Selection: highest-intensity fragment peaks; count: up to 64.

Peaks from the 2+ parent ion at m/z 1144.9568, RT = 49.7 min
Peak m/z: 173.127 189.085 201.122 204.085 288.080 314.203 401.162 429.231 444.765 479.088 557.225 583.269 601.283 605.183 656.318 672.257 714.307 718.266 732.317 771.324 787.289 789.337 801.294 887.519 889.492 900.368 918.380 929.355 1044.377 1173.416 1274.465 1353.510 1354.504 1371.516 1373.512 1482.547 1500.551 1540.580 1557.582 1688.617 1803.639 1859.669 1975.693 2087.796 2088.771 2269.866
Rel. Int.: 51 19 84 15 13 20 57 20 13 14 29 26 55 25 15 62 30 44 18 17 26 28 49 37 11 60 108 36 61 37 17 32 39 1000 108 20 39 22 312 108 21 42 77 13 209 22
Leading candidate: TVLDGDMGEPTEDQEDTNDHA
Conf.: secure, 99%
Close rivals: n/a
Modifications: none | Chemical formula: C90H137N25O43S | Bond coverage: 15 of 20 | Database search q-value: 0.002 | Neutral mass: 2287.899 Da | Stretches of unproven order: T1-V2, T17-A21
Assignments:
mz,ion
173.127,a2
201.122,b2
288.080,int(DGD)
314.203,b3
401.162,int(LDGD)
429.231,b4
557.225,y5
583.269,b6-H2O
601.283,b6
672.257,y6
714.307,b7-H2O
732.317,b7
771.324,b8-H2O
789.337,b8
801.294,y7
900.368,b9-H2O
918.380,b9
929.355,y8
1044.377,y9
1173.416,y10
1274.465,y11
1353.510,y12-H2O
1354.504,y12-H2O M+1
1371.516,y12
1482.547,y13-H2O
1500.551,y13
1557.582,y14
1688.617,y15
1803.639,y16
1975.693,y18
2088.771,y19

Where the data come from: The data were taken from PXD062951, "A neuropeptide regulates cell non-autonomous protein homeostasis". Organism: Caenorhabditis elegans. The sample: material: whole worms (adult hermaphrodites); time: day 2 of adulthood; medium: liquid culture with E. coli OP50; extract: methanol/water/acetic acid peptide extract, delipidated, size-excluded, C18 desalted. Keep in mind that nobody digested this sample with a protease before measuring it. Acquired on Q Exactive.